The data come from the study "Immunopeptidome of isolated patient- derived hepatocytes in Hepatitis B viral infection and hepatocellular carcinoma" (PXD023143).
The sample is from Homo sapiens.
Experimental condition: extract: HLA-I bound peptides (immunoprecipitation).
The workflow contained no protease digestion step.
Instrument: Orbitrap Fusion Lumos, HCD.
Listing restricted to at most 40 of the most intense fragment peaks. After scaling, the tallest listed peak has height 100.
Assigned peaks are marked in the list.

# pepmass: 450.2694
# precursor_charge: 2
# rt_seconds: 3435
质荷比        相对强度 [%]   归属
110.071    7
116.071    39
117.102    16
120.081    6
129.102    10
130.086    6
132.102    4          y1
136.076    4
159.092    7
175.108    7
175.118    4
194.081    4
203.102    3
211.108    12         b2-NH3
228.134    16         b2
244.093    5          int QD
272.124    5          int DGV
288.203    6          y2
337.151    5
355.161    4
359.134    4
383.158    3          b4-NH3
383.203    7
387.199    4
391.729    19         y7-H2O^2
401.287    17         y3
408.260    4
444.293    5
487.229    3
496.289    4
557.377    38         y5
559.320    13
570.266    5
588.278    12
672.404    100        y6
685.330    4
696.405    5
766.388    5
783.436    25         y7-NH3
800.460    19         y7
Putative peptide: VQDGVLRI, probability 99%
Theoretical neutral mass: 898.5236 Da | Bonds covered: 6 of 7 | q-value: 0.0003 | Protein's organism: Homo sapiens | Stretches of unproven order: G4-V5